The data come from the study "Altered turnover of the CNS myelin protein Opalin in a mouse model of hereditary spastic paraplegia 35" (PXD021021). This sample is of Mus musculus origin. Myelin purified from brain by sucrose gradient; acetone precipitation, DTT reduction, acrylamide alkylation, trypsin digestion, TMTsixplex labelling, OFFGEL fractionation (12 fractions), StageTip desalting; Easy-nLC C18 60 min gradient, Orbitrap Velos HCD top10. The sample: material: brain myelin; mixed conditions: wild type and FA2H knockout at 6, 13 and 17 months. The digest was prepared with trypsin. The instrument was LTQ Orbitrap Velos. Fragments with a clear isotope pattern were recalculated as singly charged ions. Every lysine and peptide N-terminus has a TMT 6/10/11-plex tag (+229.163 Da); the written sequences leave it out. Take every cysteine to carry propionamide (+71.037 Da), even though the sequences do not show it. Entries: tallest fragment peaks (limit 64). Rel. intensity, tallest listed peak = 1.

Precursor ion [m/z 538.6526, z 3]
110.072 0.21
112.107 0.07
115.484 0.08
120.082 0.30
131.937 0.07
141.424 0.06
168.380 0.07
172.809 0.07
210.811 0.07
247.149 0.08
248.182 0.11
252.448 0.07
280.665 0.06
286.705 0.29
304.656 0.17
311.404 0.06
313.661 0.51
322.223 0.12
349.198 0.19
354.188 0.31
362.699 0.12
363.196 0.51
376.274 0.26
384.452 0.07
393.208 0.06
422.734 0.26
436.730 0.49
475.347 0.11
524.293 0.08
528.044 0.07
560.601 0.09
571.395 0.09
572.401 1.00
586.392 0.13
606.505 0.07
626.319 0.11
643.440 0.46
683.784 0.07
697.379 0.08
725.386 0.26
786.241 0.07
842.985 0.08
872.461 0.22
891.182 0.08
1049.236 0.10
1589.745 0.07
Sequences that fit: {"GHDSVFVAPVK": "99%"}
Modifications: only the fixed ones | Formula: C69[13C]8H122N16[15N]2O19 | Mass error: +1.1 ppm | Intensity explained: 67% | Bond coverage: 7 of 10 | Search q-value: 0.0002
Fragment matches: 110.072 -> immonium H, 120.082 -> immonium F, 286.705 -> y3++, 304.656 -> b4-H2O++, 313.661 -> b4++, 322.223 -> y4++, 354.188 -> b5-H2O++, 363.196 -> b5++, 376.274 -> y1+, 436.730 -> b6++, 475.347 -> y2+, 572.401 -> y3+, 626.319 -> b4+, 643.440 -> y4+, 725.386 -> b5+, 872.461 -> b6+